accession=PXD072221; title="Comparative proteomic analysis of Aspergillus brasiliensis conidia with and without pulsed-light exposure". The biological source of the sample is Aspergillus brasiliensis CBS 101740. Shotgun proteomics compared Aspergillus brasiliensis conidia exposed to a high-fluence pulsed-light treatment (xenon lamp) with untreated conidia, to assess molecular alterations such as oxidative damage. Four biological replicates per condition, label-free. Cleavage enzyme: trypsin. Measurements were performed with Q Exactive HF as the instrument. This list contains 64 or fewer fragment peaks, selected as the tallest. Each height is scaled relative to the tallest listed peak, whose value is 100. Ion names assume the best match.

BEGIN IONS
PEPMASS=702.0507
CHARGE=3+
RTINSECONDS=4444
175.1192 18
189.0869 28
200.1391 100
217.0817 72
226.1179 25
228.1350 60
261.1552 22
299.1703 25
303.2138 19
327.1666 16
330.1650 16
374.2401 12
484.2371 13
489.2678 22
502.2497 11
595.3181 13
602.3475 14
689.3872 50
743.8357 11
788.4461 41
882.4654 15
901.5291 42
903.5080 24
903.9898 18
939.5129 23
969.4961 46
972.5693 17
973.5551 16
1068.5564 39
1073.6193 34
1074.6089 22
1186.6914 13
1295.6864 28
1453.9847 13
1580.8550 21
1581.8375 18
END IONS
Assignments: {"y1": 175.1192, "a2": 200.1391, "internal PQ": 226.1179, "b2": 228.1350, "b3": 299.1703, "y2": 303.2138, "internal PQT": 327.1666, "y4": 595.3181, "y7": 882.4654, "y8": 969.4961, "y9": 1068.5564, "y11": 1295.6864, "y14": 1580.8550}
Best match: NIAPQTLANLVSSSLYEKR
Confidence: very high, 99%
Modifications: none
Molecular formula: C92H154N26O30
Calculated mass: 2103.1324 Da
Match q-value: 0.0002
From protein: Proteasome subunit beta (ASPBRDRAFT_31041, A0A1L9UI90)
Protein positions: 82-100
Organism: Aspergillus brasiliensis
Residues the ladder does not order: N1-I2, P4-Q5, T6-A8, N9-L10, S13-L15, Y16-E17
Looks chimeric with: SELTALVSIDLNK, charge 2, m/z 701.89; its peaks: b2 217.0817, y2 261.1552, b3 330.1650, y3 374.2401, y4 489.2678, b5 502.2497, y5 602.3475, y7 788.4461, y8 901.5291, y9 972.5693, y10 1073.6193